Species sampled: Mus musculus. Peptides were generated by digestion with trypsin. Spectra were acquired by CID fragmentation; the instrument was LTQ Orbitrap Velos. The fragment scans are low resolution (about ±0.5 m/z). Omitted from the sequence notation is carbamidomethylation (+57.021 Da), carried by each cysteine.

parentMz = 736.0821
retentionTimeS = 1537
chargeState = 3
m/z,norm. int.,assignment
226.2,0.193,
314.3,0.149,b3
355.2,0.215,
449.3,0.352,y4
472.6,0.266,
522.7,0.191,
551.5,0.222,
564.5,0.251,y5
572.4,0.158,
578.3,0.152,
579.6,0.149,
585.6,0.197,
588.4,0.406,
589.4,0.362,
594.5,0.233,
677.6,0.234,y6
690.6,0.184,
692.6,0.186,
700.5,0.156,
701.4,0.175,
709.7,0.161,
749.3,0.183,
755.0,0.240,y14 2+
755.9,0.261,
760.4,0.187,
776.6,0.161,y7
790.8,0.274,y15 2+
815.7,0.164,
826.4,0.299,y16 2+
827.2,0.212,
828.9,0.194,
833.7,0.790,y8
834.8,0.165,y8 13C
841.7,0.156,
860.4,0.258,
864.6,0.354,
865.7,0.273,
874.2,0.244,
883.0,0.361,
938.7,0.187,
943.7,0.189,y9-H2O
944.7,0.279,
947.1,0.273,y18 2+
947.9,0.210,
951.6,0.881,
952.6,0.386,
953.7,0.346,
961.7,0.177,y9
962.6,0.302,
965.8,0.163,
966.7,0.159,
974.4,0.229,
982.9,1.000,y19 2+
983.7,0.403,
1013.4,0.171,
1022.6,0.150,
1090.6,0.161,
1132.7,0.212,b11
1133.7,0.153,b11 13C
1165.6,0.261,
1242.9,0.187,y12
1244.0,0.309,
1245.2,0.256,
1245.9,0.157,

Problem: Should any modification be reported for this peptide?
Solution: Yes. Reportable: a heavy SILAC label on K20 and a heavy SILAC label on K21.

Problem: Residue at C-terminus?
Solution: It is lysine (K).

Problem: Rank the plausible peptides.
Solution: LEAELAAHEPAIQGVLDTGK(+8.01)K(+8.01)
Certainty: confident, 99%

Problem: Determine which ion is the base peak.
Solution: m/z 982.9 is due to y19 2+, that is, the last 19 residues (AELAAHEPAIQGVLDTGKK), charge 2+.

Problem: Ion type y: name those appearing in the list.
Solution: y4, y5, y6, y7, y8, y9, y12, y14, y15, y16, y18 and y19.

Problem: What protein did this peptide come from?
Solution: Spectrin alpha chain, non-erythrocytic 1 (Sptan1, P16546), residues 1809 to 1829.

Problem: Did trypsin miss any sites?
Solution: Missed cleavages: none.